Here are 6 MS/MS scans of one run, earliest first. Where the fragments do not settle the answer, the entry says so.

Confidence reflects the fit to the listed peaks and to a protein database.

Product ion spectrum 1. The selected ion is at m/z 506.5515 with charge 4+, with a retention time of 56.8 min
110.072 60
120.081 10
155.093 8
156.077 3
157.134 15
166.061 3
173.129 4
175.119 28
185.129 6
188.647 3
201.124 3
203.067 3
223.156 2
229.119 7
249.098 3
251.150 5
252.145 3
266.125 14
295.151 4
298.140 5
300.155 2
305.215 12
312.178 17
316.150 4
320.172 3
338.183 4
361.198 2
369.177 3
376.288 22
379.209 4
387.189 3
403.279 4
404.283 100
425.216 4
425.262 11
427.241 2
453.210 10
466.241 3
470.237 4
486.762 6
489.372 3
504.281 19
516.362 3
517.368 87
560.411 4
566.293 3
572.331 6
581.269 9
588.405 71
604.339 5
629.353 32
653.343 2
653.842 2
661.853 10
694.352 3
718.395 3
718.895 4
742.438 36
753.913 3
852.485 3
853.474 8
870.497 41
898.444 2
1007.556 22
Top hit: (tmtpro)-VLAIDSIHQLGFIHR
Posterior probability: 0.99
Close rivals: none
Fragment annotation:
110.072 60 H immonium
120.081 10 F immonium
155.093 8 ?
156.077 3 ?
157.134 15 internal-LA-CO
166.061 3 ?
173.129 4 internal-SI-CO
175.119 28 y1
185.129 6 internal-LA
188.647 3 ?
201.124 3 internal-SI
203.067 3 internal-DS
223.156 2 internal-IH-CO
229.119 7 internal-ID
249.098 3 ?
251.150 5 internal-IH
252.145 3 ?
266.125 14 internal-HQ
295.151 4 y2-NH3
298.140 5 internal-IDS-H2O
300.155 2 internal-AID
305.215 12 intact tag
312.178 17 y2
316.150 4 internal-IDS
320.172 3 internal-SIH-H2O
338.183 4 internal-SIH
361.198 2 ?
369.177 3 ?
376.288 22 a1
379.209 4 internal-IHQ
387.189 3 internal-AIDS
403.279 4 ?
404.283 100 b1
425.216 4 ?
425.262 11 y3
427.241 2 y7-NH3 2+
453.210 10 internal-DSIH
466.241 3 internal-SIHQ
470.237 4 ?
486.762 6 ?
489.372 3 a2
504.281 19 y8 2+
516.362 3 ?
517.368 87 b2
560.411 4 a3
566.293 3 ?
572.331 6 y4
581.269 9 ?
588.405 71 b3
604.339 5 y10 2+
629.353 32 y5
653.343 2 y11-NH3 2+
653.842 2 y11-NH3 2+ iso1
661.853 10 y11 2+
694.352 3 ?
718.395 3 y12 2+
718.895 4 y12 2+ iso1
742.438 36 y6
753.913 3 y13 2+
852.485 3 ?
853.474 8 y7-NH3
870.497 41 y7
898.444 2 ?
1007.556 22 y8

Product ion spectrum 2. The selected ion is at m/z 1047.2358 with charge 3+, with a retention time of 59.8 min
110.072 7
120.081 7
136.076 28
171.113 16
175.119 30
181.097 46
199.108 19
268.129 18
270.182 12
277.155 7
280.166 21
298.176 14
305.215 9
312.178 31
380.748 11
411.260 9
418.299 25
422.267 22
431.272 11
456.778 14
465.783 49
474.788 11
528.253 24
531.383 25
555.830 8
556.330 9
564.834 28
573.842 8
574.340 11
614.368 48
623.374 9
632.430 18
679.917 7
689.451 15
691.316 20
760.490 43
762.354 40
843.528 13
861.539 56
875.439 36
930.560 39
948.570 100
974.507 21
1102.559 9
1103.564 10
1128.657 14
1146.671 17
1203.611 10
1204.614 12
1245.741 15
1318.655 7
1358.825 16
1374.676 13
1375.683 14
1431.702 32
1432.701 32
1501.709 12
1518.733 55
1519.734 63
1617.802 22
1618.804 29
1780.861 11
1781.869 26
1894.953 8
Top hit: (tmtpro)-LITGATSPTVLYVSGGNTQVIAYSEHR via the M+1 peak
Posterior probability: 0.99
Close rivals: none
Fragment annotation:
110.072 7 H immonium
120.081 7 ?
136.076 28 Y immonium
171.113 16 internal-PT-CO
175.119 30 y1
181.097 46 internal-PT-H2O
199.108 19 internal-PT
268.129 18 ?
270.182 12 ?
277.155 7 internal-LY
280.166 21 internal-PTV-H2O
298.176 14 internal-PTV
305.215 9 intact tag
312.178 31 y2
380.748 11 ?
411.260 9 internal-PTVL
418.299 25 b1
422.267 22 ?
431.272 11 ?
456.778 14 ?
465.783 49 ?
474.788 11 ?
528.253 24 y4
531.383 25 b2
555.830 8 ?
556.330 9 ?
564.834 28 ?
573.842 8 ?
574.340 11 ?
614.368 48 ?
623.374 9 ?
632.430 18 b3
679.917 7 ?
689.451 15 b4
691.316 20 y5
760.490 43 b5
762.354 40 y6
843.528 13 b6-H2O
861.539 56 b6
875.439 36 y7
930.560 39 b7-H2O
948.570 100 b7
974.507 21 y8
1102.559 9 y9
1103.564 10 y9 iso1
1128.657 14 b9-H2O
1146.671 17 b9
1203.611 10 y10
1204.614 12 y10 iso1
1245.741 15 b10
1318.655 7 ?
1358.825 16 b11
1374.676 13 y12
1375.683 14 y12 iso1
1431.702 32 y13
1432.701 32 y13 iso1
1501.709 12 y14-NH3
1518.733 55 y14
1519.734 63 y14 iso1
1617.802 22 y15
1618.804 29 y15 iso1
1780.861 11 y16
1781.869 26 y16 iso1
1894.953 8 ?

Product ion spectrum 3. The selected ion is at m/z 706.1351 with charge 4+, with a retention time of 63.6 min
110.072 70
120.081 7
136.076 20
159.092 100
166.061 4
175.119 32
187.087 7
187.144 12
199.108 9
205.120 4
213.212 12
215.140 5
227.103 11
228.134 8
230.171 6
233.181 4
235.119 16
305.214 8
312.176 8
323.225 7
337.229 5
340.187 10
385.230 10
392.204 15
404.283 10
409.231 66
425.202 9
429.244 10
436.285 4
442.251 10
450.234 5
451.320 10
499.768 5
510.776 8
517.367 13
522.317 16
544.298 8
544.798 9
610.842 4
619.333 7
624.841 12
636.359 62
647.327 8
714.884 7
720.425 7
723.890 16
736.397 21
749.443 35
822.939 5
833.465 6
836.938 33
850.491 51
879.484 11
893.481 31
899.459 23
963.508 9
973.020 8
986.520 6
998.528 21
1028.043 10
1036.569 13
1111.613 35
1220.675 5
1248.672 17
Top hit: (tmtpro)-GGW(diox)VYVLHPTPELWTLNLPHR
Posterior probability: 0.85
Close rivals: none
Fragment annotation:
110.072 70 H immonium
120.081 7 ?
136.076 20 Y immonium
159.092 100 W immonium
166.061 4 ?
175.119 32 y1
187.087 7 ?
187.144 12 internal-TL-CO
199.108 9 internal-PT
205.120 4 y3 2+
213.212 12 ?
215.140 5 internal-TL
227.103 11 internal-PE
228.134 8 internal-LN
230.171 6 ?
233.181 4 ?
235.119 16 internal-HP
305.214 8 intact tag
312.176 8 y2
323.225 7 ?
337.229 5 ?
340.187 10 internal-PEL
385.230 10 ?
392.204 15 y3-NH3
404.283 10 ?
409.231 66 y3
425.202 9 internal-PTPE
429.244 10 ?
436.285 4 ?
442.251 10 ?
450.234 5 ?
451.320 10 ?
499.768 5 ?
510.776 8 ?
517.367 13 ?
522.317 16 y4
544.298 8 ?
544.798 9 ?
610.842 4 ?
619.333 7 y5-NH3
624.841 12 b8 2+
636.359 62 y5
647.327 8 ?
714.884 7 b10-H2O 2+
720.425 7 ?
723.890 16 b10 2+
736.397 21 b4
749.443 35 y6
822.939 5 ?
833.465 6 y7-NH3
836.938 33 b12 2+
850.491 51 y7
879.484 11 ?
893.481 31 b13 2+
899.459 23 b5
963.508 9 ?
973.020 8 ?
986.520 6 b14 2+
998.528 21 b6
1028.043 10 b15-H2O 2+
1036.569 13 y8
1111.613 35 b7
1220.675 5 a8
1248.672 17 b8

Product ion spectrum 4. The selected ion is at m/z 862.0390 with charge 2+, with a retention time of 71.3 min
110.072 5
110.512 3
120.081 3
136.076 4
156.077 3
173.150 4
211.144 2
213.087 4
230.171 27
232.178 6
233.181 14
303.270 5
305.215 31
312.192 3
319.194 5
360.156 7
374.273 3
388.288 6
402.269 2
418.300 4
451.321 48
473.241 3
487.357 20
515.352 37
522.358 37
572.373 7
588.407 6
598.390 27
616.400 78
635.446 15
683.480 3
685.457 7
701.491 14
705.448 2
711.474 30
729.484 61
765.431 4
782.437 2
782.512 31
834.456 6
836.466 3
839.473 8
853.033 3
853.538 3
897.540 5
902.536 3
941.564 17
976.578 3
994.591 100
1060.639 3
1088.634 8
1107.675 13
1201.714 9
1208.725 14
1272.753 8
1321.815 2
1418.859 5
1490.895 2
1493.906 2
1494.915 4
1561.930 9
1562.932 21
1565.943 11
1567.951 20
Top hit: (tmtpro)-PLTLPDFLAK(tmtpro)
Posterior probability: 0.99
Close rivals: none
Fragment annotation:
110.072 5 ?
110.512 3 ?
120.081 3 F immonium
136.076 4 ?
156.077 3 ?
173.150 4 ?
211.144 2 internal-LP
213.087 4 internal-PD
230.171 27 ?
232.178 6 ?
233.181 14 ?
303.270 5 ?
305.215 31 intact tag
312.192 3 internal-TLP
319.194 5 ?
360.156 7 internal-PDF
374.273 3 a1
388.288 6 ?
402.269 2 b1
418.300 4 ?
451.321 48 y1
473.241 3 internal-LPDF
487.357 20 a2
515.352 37 b2
522.358 37 y2
572.373 7 ?
588.407 6 a3
598.390 27 b3-H2O
616.400 78 b3
635.446 15 y3
683.480 3 ?
685.457 7 ?
701.491 14 a4
705.448 2 ?
711.474 30 b4-H2O
729.484 61 b4
765.431 4 ?
782.437 2 ?
782.512 31 y4
834.456 6 ?
836.466 3 ?
839.473 8 ?
853.033 3 precursor-H2O 2+
853.538 3 precursor-H2O 2+ iso1
897.540 5 y5
902.536 3 ?
941.564 17 b6
976.578 3 y6-H2O
994.591 100 y6
1060.639 3 a7
1088.634 8 b7
1107.675 13 y7
1201.714 9 b8
1208.725 14 y8
1272.753 8 b9
1321.815 2 y9
1418.859 5 ?
1490.895 2 ?
1493.906 2 ?
1494.915 4 ?
1561.930 9 ?
1562.932 21 ?
1565.943 11 ?
1567.951 20 ?

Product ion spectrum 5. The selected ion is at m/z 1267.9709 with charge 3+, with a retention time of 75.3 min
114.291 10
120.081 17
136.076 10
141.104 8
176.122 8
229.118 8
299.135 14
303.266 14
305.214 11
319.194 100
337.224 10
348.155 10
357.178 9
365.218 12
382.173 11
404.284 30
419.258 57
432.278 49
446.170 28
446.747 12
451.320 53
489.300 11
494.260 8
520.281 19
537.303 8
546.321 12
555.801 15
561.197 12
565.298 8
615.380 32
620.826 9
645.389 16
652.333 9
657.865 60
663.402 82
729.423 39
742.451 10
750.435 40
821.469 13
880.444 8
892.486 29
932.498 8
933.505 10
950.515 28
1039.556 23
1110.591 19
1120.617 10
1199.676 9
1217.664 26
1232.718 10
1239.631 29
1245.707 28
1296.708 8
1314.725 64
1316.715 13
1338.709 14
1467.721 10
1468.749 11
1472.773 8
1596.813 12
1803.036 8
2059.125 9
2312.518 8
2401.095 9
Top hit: (tmtpro)-NPVNYFAEVEQ(deam)IAFDPSNM(ox)PPGIEASPDK(tmtpro)
Posterior probability: 0.50
Close rivals: (tmtpro)-NPVNYFAEVEQIAFDPSNM(ox)PPGIEASPDK(tmtpro) via the M+1 peak (0.40)
Fragment annotation for the first candidate:
114.291 10 ?
120.081 17 F immonium
136.076 10 Y immonium
141.104 8 ?
176.122 8 ?
229.118 8 internal-EV
299.135 14 internal-PSN
303.266 14 ?
305.214 11 intact tag
319.194 100 ?
337.224 10 ?
348.155 10 internal-FAE
357.178 9 ?
365.218 12 internal-PPGI
382.173 11 ?
404.284 30 ?
419.258 57 b1
432.278 49 ?
446.170 28 internal-PSNM(ox)
446.747 12 ?
451.320 53 y1
489.300 11 ?
494.260 8 internal-PPGIE
520.281 19 ?
537.303 8 ?
546.321 12 ?
555.801 15 ?
561.197 12 ?
565.298 8 internal-PPGIEA
615.380 32 b3
620.826 9 ?
645.389 16 y3-H2O
652.333 9 ?
657.865 60 y10 2+
663.402 82 y3
729.423 39 b4
742.451 10 ?
750.435 40 y4
821.469 13 y5
880.444 8 y14 2+
892.486 29 b5
932.498 8 y6-H2O
933.505 10 ?
950.515 28 y6
1039.556 23 b6
1110.591 19 b7
1120.617 10 y8
1199.676 9 ?
1217.664 26 y9
1232.718 10 ?
1239.631 29 b8
1245.707 28 ?
1296.708 8 y10-H2O
1314.725 64 y10
1316.715 13 ?
1338.709 14 b9
1467.721 10 ?
1468.749 11 ?
1472.773 8 ?
1596.813 12 ?
1803.036 8 ?
2059.125 9 ?
2312.518 8 ?
2401.095 9 ?

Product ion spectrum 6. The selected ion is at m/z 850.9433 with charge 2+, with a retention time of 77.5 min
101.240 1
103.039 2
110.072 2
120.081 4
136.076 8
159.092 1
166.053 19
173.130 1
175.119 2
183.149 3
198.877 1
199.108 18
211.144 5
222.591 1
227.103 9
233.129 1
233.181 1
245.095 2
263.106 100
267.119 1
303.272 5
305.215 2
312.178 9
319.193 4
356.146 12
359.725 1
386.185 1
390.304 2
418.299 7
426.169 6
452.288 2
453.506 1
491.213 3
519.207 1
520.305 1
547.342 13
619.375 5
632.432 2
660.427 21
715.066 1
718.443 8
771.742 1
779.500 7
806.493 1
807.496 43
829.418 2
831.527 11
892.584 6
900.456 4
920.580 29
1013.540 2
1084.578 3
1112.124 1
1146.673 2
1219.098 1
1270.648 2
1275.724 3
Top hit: (tmtpro)-LELFLPEEYPM(ox)
Posterior probability: 0.99
Close rivals: none
Fragment annotation:
101.240 1 ?
103.039 2 ?
110.072 2 ?
120.081 4 F immonium
136.076 8 Y immonium
159.092 1 ?
166.053 19 y1
173.130 1 ?
175.119 2 ?
183.149 3 internal-LP-CO
198.877 1 ?
199.108 18 y2-CH4SO
211.144 5 internal-LP
222.591 1 ?
227.103 9 internal-PE
233.129 1 ?
233.181 1 ?
245.095 2 y2-H2O
263.106 100 y2
267.119 1 ?
303.272 5 ?
305.215 2 intact tag
312.178 9 ?
319.193 4 ?
356.146 12 internal-PEE
359.725 1 ?
386.185 1 ?
390.304 2 a1
418.299 7 b1
426.169 6 y3
452.288 2 ?
453.506 1 ?
491.213 3 y4-CH4SO
519.207 1 internal-PEEY
520.305 1 ?
547.342 13 b2
619.375 5 ?
632.432 2 a3
660.427 21 b3
715.066 1 ?
718.443 8 ?
771.742 1 ?
779.500 7 a4
806.493 1 ?
807.496 43 b4
829.418 2 ?
831.527 11 ?
892.584 6 a5
900.456 4 ?
920.580 29 b5
1013.540 2 ?
1084.578 3 ?
1112.124 1 ?
1146.673 2 b7
1219.098 1 ?
1270.648 2 ?
1275.724 3 b8

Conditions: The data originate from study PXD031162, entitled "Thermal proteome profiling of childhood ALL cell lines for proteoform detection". This one is from Homo sapiens. Sample conditions: material: cells; health: childhood B cell precursor acute lymphoblastic leukemia; extract: soluble protein after heat treatment; fraction: 55. Proteins were digested with trypsin. Instrument used: Q Exactive HF. Fragmentation used: HCD.